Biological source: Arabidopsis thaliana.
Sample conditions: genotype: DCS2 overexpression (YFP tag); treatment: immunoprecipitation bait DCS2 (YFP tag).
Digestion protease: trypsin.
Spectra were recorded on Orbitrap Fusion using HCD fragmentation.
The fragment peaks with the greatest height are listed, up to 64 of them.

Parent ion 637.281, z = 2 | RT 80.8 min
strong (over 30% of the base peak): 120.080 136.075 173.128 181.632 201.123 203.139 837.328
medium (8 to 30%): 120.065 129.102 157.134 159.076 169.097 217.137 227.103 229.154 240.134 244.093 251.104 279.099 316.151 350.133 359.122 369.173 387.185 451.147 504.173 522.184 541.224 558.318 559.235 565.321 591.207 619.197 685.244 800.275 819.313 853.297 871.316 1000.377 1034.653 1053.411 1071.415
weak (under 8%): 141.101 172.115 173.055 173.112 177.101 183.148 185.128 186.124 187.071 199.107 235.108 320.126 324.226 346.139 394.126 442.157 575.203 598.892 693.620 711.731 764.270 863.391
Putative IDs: {"SIDAGDYDYAIA": "very high"}
Mods: none | Formula: C56H80N12O22 | Monoisotopic mass: 1272.5510 Da | Bonds covered: 7 of 11 | Species: Arabidopsis thaliana | Neutral mass: 1272.547 Da | Cleavage: one end was not made by the enzyme | Residues whose order the peaks leave open: S1-I2, G5-D6, Y7-D8, I11-A12
Ion assignments:
imm(Y): 136.075
DA-CO internal: 159.076
GD internal: 173.055
a2: 173.128
y2-H2O: 185.128
DA internal: 187.071
b2: 201.123
y2: 203.139
YA internal: 235.108
DAG internal: 244.093
DY-CO internal: 251.104
DY internal: 279.099
b3: 316.151
DYA internal: 350.133
b4-H2O: 369.173
b4: 387.185
DYD internal: 394.126
YDY internal: 442.157
GDYD internal: 451.147
b6-H2O: 541.224
b6: 559.235
b8-H2O: 819.313
b8: 837.328
b9: 1000.377
b10-H2O: 1053.411
b10: 1071.415